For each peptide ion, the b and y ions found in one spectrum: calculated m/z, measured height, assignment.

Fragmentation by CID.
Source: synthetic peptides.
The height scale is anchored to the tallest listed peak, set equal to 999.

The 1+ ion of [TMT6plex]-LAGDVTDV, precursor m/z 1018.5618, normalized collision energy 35
mz[343.254] = 60 = b1
mz[414.291] = 70 = b2
mz[471.313] = 40 = b3
mz[586.340] = 719 = b4
mz[676.315] = 10 = y7
mz[685.408] = 270 = b5
mz[786.456] = 190 = b6
mz[901.483] = 999 = b7

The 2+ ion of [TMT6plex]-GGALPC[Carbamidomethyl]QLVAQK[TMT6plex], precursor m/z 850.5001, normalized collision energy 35
mz[287.192] = 60 = b1
mz[344.213] = 110 = b2
mz[376.276] = 190 = y1
mz[415.250] = 410 = b3
mz[504.334] = 130 = y2
mz[528.334] = 559 = b4
mz[575.371] = 350 = y3
mz[586.837] = 40 = y8++
mz[643.379] = 20 = y9++
mz[674.440] = 160 = y4
mz[678.897] = 40 = y10++
mz[707.408] = 10 = y11++
mz[785.418] = 100 = b6
mz[787.524] = 100 = y5
mz[913.476] = 90 = b7
mz[915.582] = 80 = y6
mz[1026.560] = 180 = b8
mz[1075.613] = 50 = y7
mz[1125.629] = 270 = b9
mz[1172.666] = 999 = y8
mz[1196.666] = 140 = b10
mz[1285.750] = 100 = y9
mz[1324.724] = 80 = b11
mz[1356.787] = 30 = y10
mz[1413.809] = 30 = y11

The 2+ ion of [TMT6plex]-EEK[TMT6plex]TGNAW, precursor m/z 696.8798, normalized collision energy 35
mz[359.213] = 90 = b1
mz[473.784] = 70 = b4++
mz[488.255] = 130 = b2
mz[502.295] = 90 = b5++
mz[559.316] = 999 = b6++
mz[594.835] = 979 = b7++
mz[845.513] = 30 = b3
mz[905.504] = 120 = y6
mz[946.561] = 20 = b4
mz[1003.582] = 20 = b5
mz[1034.547] = 100 = y7
mz[1117.625] = 10 = b6

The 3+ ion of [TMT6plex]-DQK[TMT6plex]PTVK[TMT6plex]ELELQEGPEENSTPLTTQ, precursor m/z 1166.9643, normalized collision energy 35
mz[345.197] = 48 = b1
mz[415.760] = 16 = b3++
mz[559.309] = 523 = y5
mz[660.356] = 63 = y6
mz[742.974] = 111 = b7++
mz[807.495] = 143 = b8++
mz[830.514] = 111 = b3
mz[861.431] = 16 = y8
mz[864.037] = 95 = b9++
mz[928.558] = 587 = b10++
mz[985.100] = 285 = b11++
mz[990.474] = 32 = y9
mz[1028.614] = 16 = b5
mz[1049.130] = 444 = b12++
mz[1113.651] = 761 = b13++
mz[1127.682] = 48 = b6
mz[1142.162] = 174 = b14++
mz[1190.688] = 16 = b15++
mz[1216.569] = 48 = y11
mz[1255.209] = 270 = b16++
mz[1273.591] = 159 = y12
mz[1319.731] = 602 = b17++
mz[1376.752] = 349 = b18++
mz[1402.633] = 79 = y13
mz[1420.268] = 190 = b19++
mz[1470.792] = 999 = b20++
mz[1484.940] = 16 = b7
mz[1530.692] = 32 = y14
mz[1575.860] = 571 = b22++
mz[1577.848] = 159 = y24++
mz[1613.983] = 16 = b8
mz[1626.384] = 174 = b23++
mz[1643.776] = 32 = y15
mz[1676.908] = 48 = b24++
mz[1727.067] = 16 = b9
mz[1856.110] = 48 = b10
mz[1969.194] = 32 = b11

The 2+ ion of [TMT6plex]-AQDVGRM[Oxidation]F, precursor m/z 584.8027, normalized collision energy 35
mz[301.207] = 30 = b1
mz[313.122] = 30 = y2
mz[428.746] = 140 = b6++
mz[429.266] = 60 = b2
mz[434.703] = 30 = y7++
mz[502.263] = 60 = b7++
mz[526.244] = 10 = y4
mz[544.293] = 999 = b3
mz[625.313] = 549 = y5
mz[643.361] = 50 = b4
mz[700.383] = 20 = b5
mz[740.340] = 10 = y6
mz[856.484] = 10 = b6
mz[868.398] = 20 = y7

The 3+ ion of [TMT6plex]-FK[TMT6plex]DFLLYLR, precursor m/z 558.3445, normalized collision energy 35
mz[175.119] = 60 = y1
mz[367.752] = 70 = b2++
mz[377.239] = 60 = b1
mz[425.265] = 999 = b3++
mz[451.266] = 20 = y3
mz[498.800] = 120 = b4++
mz[564.350] = 30 = y4
mz[611.884] = 579 = b6++
mz[648.898] = 110 = y8++
mz[677.434] = 40 = y5
mz[693.415] = 639 = b7++
mz[749.957] = 220 = b8++
mz[824.503] = 569 = y6
mz[939.530] = 30 = y7
mz[996.592] = 10 = b4
mz[1222.760] = 20 = b6